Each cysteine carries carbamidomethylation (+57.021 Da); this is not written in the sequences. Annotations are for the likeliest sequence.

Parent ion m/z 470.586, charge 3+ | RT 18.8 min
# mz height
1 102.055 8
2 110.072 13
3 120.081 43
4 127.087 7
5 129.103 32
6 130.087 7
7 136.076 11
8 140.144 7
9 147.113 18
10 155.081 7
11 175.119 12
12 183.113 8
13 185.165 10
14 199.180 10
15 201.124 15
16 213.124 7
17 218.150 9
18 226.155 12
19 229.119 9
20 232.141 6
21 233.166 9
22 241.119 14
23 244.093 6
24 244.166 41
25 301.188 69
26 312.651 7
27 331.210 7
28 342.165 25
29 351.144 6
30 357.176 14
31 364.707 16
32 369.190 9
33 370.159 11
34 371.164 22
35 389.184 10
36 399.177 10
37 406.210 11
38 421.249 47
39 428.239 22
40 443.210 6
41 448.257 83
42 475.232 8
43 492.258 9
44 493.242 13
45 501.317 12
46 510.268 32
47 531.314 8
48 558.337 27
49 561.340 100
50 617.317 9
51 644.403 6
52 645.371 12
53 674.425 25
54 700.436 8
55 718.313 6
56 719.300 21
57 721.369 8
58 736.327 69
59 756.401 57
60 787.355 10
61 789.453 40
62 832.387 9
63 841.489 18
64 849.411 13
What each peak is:
mz,ion
147.11,y1
244.17,y2
301.19,y3
448.26,y4
561.34,y5
674.43,y6
789.45,y7
406.21,b3
493.24,b4
736.33,b6
849.41,b7
129.10,y1-H2O
130.09,y1-NH3
226.16,y2-H2O
389.18,b3-NH3
475.23,b4-H2O
718.31,b6-H2O
719.30,b6-NH3
832.39,b7-NH3
127.09,int(GP-CO)
155.08,int(GP)
201.12,int(DI-CO)
229.12,int(DI)
244.09,int(QD)
357.18,int(QDI)
120.08,F immonium
136.08,Y immonium
Peptide call: KYNSQDILFGPK - confident, 99%
Mods: none
Elemental formula: C65H100N16O19
Matched intensity: 57%
Bonds covered: 9 of 11
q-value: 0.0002
Source protein: Acyl protein synthase/acyl-CoA reductase RfbN (VC_0251, Q9KV99)
Protein positions: 613-624

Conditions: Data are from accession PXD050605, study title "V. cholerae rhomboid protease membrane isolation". The sample was obtained from Vibrio cholerae O1 biovar El Tor str. N16961. Experimental condition: strain: N16961; material: membrane fraction; fraction: gel band 10. Protease: trypsin. MS instrument: Orbitrap Fusion Lumos.